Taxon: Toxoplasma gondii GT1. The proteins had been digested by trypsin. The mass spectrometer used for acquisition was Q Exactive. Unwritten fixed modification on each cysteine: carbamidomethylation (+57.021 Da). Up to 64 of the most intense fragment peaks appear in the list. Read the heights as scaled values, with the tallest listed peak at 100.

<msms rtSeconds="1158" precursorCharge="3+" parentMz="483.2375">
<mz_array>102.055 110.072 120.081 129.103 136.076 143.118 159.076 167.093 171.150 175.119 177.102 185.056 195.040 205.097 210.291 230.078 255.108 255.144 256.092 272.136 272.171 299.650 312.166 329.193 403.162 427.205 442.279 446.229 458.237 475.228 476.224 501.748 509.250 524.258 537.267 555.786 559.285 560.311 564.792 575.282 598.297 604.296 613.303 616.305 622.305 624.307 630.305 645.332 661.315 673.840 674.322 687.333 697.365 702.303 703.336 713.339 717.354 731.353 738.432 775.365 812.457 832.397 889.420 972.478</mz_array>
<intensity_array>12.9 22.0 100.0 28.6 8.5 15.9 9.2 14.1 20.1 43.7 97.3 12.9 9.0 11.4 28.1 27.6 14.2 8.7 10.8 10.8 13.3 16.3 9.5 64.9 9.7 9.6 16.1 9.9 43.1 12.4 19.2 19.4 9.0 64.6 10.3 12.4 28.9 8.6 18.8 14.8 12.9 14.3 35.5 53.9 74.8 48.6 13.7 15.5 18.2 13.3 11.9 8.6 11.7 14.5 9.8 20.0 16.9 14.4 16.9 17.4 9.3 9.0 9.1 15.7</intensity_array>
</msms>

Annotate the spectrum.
{"y1+": 175.119, "y2+": 272.171, "y3+": 329.193, "y4+": 458.237, "y5+": 559.285, "y6+": 616.305, "y7+": 717.354, "y10+": 972.478, "y11++": 564.792, "y12++": 622.305, "b2+": 205.097, "b4+": 476.224, "b6+": 630.305, "b7+": 731.353, "b8+": 832.397, "b9+": 889.420, "y2-NH3+": 255.144, "y3-NH3+": 312.166, "y6-H2O+": 598.297, "y6-H2O++": 299.650, "y11-H2O++": 555.786, "y12-H2O++": 613.303, "y13-NH3++": 687.333, "b7-H2O+": 713.339, "a2+": 177.102, "int. GT": 159.076, "int. DR": 272.136, "immonium E": 102.055, "immonium F": 120.081}

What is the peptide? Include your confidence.
GFDRPGTTGTEGPR
Assignment confidence: confident
Other possibilities: none in contention
Probably co-isolated: DNAFNLNHPHDR [z=3] - b2+ 230.078, y3+ 427.205, y4+ 524.258, y5+ 661.315, y6+ 775.365